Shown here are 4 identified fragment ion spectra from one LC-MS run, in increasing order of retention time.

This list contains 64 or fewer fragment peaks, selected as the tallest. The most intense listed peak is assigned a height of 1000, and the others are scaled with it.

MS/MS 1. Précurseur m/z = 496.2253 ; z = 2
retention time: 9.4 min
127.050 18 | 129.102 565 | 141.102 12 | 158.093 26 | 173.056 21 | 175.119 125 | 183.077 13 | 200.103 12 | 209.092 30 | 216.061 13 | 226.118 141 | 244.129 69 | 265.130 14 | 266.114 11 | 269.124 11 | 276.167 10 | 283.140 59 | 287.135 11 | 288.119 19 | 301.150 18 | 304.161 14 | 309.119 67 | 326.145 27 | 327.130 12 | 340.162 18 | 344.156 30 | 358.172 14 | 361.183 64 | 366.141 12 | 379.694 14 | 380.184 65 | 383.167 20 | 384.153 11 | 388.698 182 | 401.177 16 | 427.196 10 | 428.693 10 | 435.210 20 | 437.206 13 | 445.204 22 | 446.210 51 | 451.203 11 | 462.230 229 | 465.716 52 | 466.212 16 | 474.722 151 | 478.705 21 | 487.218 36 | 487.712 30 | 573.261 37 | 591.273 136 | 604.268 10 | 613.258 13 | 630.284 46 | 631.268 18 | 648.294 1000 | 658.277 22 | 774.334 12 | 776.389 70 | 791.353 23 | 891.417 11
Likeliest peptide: (carb)-GDKGETGER (99%)
Peaks accounted for: 175.119 y1+ | 304.161 y2+ | 361.183 y3+ | 462.230 y4+ | 591.273 y5+ | 648.294 y6+ | 776.389 y7+ | 388.698 y7++ | 891.417 y8+ | 446.210 y8++ | 216.061 b2+ | 344.156 b3+ | 401.177 b4+ | 631.268 b6+ | 158.093 y1-NH3+ | 287.135 y2-NH3+ | 445.204 y4-NH3+ | 573.261 y5-H2O+ | 630.284 y6-H2O+ | 379.694 y7-H2O++ | 380.184 y7-NH3++ | 437.206 y8-H2O++ | 326.145 b3-H2O+ | 327.130 b3-NH3+ | 383.167 b4-H2O+ | 384.153 b4-NH3+ | 613.258 b6-H2O+ | 487.218 prec-H2O++ | 487.712 prec-NH3++ | 244.129 internal DK | 288.119 internal GET | 301.150 internal DKG

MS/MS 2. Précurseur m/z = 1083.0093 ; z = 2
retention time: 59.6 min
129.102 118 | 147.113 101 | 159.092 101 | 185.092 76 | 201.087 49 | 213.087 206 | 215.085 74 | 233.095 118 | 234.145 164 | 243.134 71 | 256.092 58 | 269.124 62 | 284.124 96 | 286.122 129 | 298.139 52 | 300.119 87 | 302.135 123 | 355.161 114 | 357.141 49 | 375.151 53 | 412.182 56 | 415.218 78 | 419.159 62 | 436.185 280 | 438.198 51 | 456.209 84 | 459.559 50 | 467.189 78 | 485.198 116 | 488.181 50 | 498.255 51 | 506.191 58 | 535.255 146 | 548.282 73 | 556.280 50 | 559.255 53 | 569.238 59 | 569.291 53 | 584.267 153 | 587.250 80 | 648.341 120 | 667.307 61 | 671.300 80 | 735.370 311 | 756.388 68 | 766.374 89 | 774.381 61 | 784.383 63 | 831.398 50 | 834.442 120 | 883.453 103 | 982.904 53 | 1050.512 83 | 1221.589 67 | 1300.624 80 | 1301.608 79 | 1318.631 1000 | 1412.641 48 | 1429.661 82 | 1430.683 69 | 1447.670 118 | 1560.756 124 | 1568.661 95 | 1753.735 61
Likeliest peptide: MTAN(deam)SVLEPGNSEVSLVC(cam)EK (99%)
Peaks accounted for: 147.113 y1+ | 436.185 y3+ | 535.255 y4+ | 648.341 y5+ | 735.370 y6+ | 834.442 y7+ | 1050.512 y9+ | 1318.631 y12+ | 1447.670 y13+ | 1560.756 y14+ | 233.095 b2+ | 419.159 b4+ | 506.191 b5+ | 129.102 y1-H2O+ | 1300.624 y12-H2O+ | 1301.608 y12-NH3+ | 1429.661 y13-H2O+ | 215.085 b2-H2O+ | 286.122 b3-H2O+ | 488.181 b5-H2O+ | 587.250 b6-H2O+ | 1412.641 b14-H2O+ | 243.134 internal LE | 269.124 internal PGN | 284.124 internal EPG | 302.135 internal N(deam)SV | 375.151 internal TAN(deam)S | 415.218 internal N(deam)SVL | 485.198 internal PGNSE | 584.267 internal PGNSEV

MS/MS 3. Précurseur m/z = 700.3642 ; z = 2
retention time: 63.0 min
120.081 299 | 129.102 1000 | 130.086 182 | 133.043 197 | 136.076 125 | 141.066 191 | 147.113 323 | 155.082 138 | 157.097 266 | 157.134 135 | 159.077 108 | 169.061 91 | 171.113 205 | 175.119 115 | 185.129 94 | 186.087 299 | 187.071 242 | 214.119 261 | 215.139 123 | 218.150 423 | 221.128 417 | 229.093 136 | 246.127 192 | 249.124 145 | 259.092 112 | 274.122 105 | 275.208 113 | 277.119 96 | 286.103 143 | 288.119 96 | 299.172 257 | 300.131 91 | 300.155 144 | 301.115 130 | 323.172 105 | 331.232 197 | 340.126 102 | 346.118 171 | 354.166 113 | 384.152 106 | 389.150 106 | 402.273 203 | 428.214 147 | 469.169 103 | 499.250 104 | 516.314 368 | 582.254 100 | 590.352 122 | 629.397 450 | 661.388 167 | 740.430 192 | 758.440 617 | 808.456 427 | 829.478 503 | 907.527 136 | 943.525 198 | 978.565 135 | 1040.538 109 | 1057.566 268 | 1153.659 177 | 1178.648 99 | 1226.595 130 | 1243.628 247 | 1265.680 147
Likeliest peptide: (carb)-LGENNAELNALAK (99%)
Peaks accounted for: 147.113 y1+ | 218.150 y2+ | 331.232 y3+ | 402.273 y4+ | 516.314 y5+ | 629.397 y6+ | 758.440 y7+ | 829.478 y8+ | 943.525 y9+ | 1057.566 y10+ | 1243.628 y12+ | 157.097 b1+ | 214.119 b2+ | 130.086 y1-NH3+ | 740.430 y7-H2O+ | 1040.538 y10-NH3+ | 1226.595 y12-NH3+ | 129.102 a1+ | 157.134 internal AL-CO | 159.077 internal GE-CO | 169.061 internal GE-H2O | 185.129 internal AL | 186.087 internal NA | 187.071 internal GE | 229.093 internal NN | 299.172 internal LNA | 300.131 internal NNA | 301.115 internal GEN | 428.214 internal NAEL

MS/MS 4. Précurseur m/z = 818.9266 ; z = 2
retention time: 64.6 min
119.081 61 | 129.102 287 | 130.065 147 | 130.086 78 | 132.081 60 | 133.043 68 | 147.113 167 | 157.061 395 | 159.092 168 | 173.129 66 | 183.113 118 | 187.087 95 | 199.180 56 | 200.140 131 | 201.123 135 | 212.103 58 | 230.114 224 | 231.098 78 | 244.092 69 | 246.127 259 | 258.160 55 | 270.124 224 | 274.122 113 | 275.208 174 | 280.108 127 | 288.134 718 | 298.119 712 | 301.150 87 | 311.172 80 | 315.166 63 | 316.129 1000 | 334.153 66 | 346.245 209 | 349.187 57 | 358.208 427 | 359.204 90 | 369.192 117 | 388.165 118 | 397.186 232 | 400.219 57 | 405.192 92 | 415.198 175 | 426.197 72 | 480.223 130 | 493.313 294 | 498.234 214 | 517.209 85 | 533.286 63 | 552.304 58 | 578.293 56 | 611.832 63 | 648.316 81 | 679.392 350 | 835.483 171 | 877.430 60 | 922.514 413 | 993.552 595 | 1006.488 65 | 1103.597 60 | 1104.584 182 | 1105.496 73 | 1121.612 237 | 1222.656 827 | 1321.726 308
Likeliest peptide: EWVTQASGVWFAKK (99%)
Peaks accounted for: 147.113 y1+ | 275.208 y2+ | 346.245 y3+ | 493.313 y4+ | 679.392 y5+ | 835.483 y7+ | 922.514 y8+ | 993.552 y9+ | 1121.612 y10+ | 1222.656 y11+ | 611.832 y11++ | 1321.726 y12+ | 316.129 b2+ | 415.198 b3+ | 129.102 y1-H2O+ | 130.086 y1-NH3+ | 1103.597 y10-H2O+ | 1104.584 y10-NH3+ | 552.304 y10-H2O++ | 298.119 b2-H2O+ | 397.186 b3-H2O+ | 498.234 b4-H2O+ | 288.134 a2+ | 173.129 internal VT-CO | 183.113 internal VT-H2O | 200.140 internal AK | 201.123 internal VT | 212.103 internal TQ-H2O | 230.114 internal TQ | 301.150 internal TQA | 315.166 internal ASGV | 334.153 internal WF | 400.219 internal VTQA | 405.192 internal WFA | 533.286 internal WFAK | 159.092 immonium W

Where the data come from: Origin (species): Homo sapiens. Experimental condition: clinical group: histologically normal; time: adult; material: pancreas; extract: basic reversed-phase peptide fractionation; method: basic reversed-phase fractionation, LTQ Orbitrap Elite; fraction: 03. Proteolysis was carried out with trypsin. Fragmentation = HCD.